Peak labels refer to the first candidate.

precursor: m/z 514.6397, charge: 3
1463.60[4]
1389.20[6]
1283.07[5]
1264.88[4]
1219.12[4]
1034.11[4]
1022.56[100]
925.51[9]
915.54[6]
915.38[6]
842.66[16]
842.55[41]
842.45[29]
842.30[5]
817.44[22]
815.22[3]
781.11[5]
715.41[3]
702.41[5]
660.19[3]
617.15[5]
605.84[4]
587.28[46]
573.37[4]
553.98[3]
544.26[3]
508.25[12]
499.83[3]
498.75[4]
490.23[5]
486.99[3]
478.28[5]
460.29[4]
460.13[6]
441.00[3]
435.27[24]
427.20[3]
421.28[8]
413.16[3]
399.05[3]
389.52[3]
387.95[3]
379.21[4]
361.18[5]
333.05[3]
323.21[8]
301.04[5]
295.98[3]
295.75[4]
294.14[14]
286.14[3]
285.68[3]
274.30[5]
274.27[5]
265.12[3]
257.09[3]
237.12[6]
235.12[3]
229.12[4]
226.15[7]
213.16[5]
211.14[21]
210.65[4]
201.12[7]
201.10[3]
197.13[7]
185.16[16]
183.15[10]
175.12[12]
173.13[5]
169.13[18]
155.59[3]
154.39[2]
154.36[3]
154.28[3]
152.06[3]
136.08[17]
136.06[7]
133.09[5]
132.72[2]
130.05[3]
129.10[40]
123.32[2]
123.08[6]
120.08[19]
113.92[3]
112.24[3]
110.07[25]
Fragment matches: 1022.56 [y(9)] | 587.28 [y(5)] | 842.55 [b(8)] | 169.13 [a(2)] | 294.14 [y(5)²⁺] | 175.12 [y(1)] | 925.51 [y(8)] | 421.28 [internal PPLI] | 323.21 [internal PPK] | 197.13 [b(2)] | 361.18 [y(3)] | 490.23 [y(4)]
Interpretation: VPPLIPPKIPEGER
Probability: 0.99
Modified residues: none
Calculated mass: 1540.8977 Da
Error: -0.3 ppm
Bond coverage: 8 of 13
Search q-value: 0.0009
From protein: Troponin T, slow skeletal muscle (TNNT1, P13805)
Location: 47-60
Protein's organism: Homo sapiens
Residues whose order the peaks leave open: V1-P2, P3-I5, P7-K8, G12-E13

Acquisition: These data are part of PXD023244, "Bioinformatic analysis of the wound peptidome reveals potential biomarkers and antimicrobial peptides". The biological source of the sample is Homo sapiens. The study characterizes the low molecular weight peptidome of human wound fluids (sterile acute drainage fluid after mastectomy, and dressing fluid from non-infected and infected facial skin graft wounds) to find biomarkers and antimicrobial peptides. Sample conditions: material: wound fluid; method: Q Exactive HF-X, label free, data-dependent acquisition. These are peptides measured without any protease digest.